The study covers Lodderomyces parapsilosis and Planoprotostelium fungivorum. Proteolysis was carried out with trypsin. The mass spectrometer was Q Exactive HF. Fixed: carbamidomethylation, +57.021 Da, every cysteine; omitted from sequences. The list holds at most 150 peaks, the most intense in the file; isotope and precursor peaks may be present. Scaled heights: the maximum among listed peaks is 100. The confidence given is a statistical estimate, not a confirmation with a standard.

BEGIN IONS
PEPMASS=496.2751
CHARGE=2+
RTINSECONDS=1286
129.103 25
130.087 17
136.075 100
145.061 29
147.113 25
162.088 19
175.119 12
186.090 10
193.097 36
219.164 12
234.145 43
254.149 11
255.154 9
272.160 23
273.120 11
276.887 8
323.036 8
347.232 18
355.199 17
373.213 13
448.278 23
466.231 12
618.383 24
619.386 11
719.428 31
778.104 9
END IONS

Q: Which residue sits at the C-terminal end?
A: K (lysine).

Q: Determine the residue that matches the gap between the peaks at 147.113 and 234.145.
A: Measured gap 87.032 versus residue mass 87.032: a match to serine (S).

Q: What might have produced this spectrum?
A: SGQTGLTLSK
Chance of being right: 99%
Could also be: none in contention

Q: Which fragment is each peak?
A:
y1-H2O: 129.103
y1-NH3: 130.087
b2: 145.061
y1: 147.113
internal GQ: 186.090
y2: 234.145
internal TGL-H2O: 254.149
internal TGL: 272.160
b3: 273.120
y3: 347.232
y4: 448.278
y6: 618.383
y6+i: 619.386
y7: 719.428

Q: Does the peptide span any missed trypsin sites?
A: No missed sites.